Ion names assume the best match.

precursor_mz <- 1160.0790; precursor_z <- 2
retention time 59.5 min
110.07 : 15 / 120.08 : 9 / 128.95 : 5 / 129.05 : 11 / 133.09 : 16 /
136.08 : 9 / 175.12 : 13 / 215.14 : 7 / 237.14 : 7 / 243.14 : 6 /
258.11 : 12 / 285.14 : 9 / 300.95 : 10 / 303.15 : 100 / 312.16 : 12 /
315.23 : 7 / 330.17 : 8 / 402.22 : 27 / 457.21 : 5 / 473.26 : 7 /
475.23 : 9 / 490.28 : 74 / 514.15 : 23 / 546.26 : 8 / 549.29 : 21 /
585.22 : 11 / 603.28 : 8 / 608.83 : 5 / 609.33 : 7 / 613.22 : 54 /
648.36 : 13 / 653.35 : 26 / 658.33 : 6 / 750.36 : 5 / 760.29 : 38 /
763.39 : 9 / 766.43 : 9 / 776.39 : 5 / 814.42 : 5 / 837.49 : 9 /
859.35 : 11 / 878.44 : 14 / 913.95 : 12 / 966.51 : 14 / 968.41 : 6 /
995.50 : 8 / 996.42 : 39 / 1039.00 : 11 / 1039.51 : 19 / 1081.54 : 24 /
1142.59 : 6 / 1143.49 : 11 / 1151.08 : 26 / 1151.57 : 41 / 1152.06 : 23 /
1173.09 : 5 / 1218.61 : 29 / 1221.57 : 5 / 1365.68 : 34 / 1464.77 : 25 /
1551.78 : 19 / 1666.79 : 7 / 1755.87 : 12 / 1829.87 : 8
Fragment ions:
110.07,Imm-H
120.08,Imm-F
136.08,Imm-Y
175.12,y1
215.14,a2
243.14,b2
312.16,b3-H2O
330.17,b3
473.26,y4-NH3
475.23,b4-H2O
490.28,y4
546.26,b5-H2O
603.28,b6-H2O
653.35,y5
750.36,b7-H2O
766.43,y6
776.39,y13^2
878.44,y15^2
913.95,y16^2
966.51,y8
995.50,y17^2
1039.00,y18^2
1039.51,y18^2 iso1
1081.54,y9
1151.08,parent-H2O^2
1151.57,parent-NH3^2
1218.61,y10
1365.68,y11
1551.78,y13
1666.79,b15
1755.87,y15
1829.87,b16
Proposed peptides:
- ELSYAGFSVFHDEALYPAFR (confidence 99%)
PTMs: none
Formula: C110H151N25O31
Calculated monoisotopic mass: 2318.1008 Da
Error: +18.4 ppm
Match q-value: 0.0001
Source protein: Aspartokinase (RAK27_01810, A0AAW9JV98)
Organism: Carnobacterium maltaromaticum
Measured neutral mass: 2318.143 Da

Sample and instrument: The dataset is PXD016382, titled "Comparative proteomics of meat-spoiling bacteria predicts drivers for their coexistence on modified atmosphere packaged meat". Recorded for this sample: material: bacterial cells; medium: meat simulation medium; time: exponential growth phase. The sample was digested using trypsin. The instrument was Q Exactive HF-X, and the fragmentation method was HCD.